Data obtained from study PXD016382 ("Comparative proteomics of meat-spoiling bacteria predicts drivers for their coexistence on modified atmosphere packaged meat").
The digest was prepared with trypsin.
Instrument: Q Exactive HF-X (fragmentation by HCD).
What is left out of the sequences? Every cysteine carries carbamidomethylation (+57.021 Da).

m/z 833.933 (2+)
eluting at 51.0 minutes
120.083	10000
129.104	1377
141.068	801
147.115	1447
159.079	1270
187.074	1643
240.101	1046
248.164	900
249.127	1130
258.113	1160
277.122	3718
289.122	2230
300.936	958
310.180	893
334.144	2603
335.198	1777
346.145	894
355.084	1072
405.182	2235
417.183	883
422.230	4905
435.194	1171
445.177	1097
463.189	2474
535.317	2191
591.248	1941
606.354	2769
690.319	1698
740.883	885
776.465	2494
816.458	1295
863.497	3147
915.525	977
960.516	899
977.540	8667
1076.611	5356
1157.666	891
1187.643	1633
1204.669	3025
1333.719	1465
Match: N(+0.98)AFEQVNSGLALSSTK
Confidence: very strong, 98%
Chemical formula: C71H115N19O27 | Share of listed intensity explained: 86% | Bond coverage: 13 of 15 | Measured neutral mass: 1665.851 Da | Order taken from the database: N1-A2, G9-L10
Peak annotations:
* 120.08 = imm(F)
* 129.10 = y1-H2O
* 147.12 = y1
* 159.08 = a2
* 187.07 = b2
* 240.10 = internal EQ-H2O
* 248.16 = y2
* 249.13 = internal FE-CO
* 258.11 = internal EQ
* 277.12 = internal FE
* 334.14 = b3
* 335.20 = y3
* 405.18 = internal FEQ
* 422.23 = y4
* 435.19 = a4
* 445.18 = b4-H2O
* 463.19 = b4
* 535.32 = y5
* 591.25 = b5
* 606.35 = y6
* 690.32 = b6
* 776.47 = y8
* 863.50 = y9
* 960.52 = y10-NH3
* 977.54 = y10
* 1076.61 = y11
* 1187.64 = y12-NH3
* 1204.67 = y12
* 1333.72 = y13